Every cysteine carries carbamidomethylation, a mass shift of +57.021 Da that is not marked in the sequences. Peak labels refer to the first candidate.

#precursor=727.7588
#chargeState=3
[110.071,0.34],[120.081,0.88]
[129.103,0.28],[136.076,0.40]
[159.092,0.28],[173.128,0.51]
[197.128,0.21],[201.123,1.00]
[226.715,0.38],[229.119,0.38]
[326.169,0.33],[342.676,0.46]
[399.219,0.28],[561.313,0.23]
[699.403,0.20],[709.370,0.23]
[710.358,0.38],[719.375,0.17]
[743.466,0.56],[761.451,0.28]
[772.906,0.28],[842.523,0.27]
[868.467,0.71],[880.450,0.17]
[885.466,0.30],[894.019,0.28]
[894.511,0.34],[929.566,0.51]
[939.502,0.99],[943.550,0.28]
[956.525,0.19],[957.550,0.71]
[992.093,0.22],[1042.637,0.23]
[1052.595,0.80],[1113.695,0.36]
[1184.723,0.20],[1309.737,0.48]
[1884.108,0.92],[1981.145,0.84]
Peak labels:
y7	743.466
y8	842.523
y9	929.566
y10	1042.637
y11	1113.695
y12	1184.723
y18²⁺	894.019
y19	1884.108
y20	1981.145
b2	201.123
y1-H2O	129.103
b6-H2O	561.313
a2	173.128
imm. H	110.071
Proposed peptide: SLPPPSPAHLAALSVAVIELAK, probability 0.90
PTMs: none | Chemical formula: C101H169N25O28 | Calculated monoisotopic mass: 2180.2569 Da | Mass error: -1.1 ppm | Share of listed intensity explained: 39% | Cleavages seen: 9 of 21 | Organism: Homo sapiens | Order taken from the database: S1-L2, P5-L10, A16-K22

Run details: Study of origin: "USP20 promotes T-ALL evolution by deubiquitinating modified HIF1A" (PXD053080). Sample from Homo sapiens. Recorded for this sample: material: cell lysate immunoprecipitate; genotype: USP20-Flag overexpression; treatment: control IgG pull-down. The proteins had been digested by trypsin. Instrument = Orbitrap Exploris 480. Processing: isotope clusters collapsed and converted to charge 1; other peaks left as measured.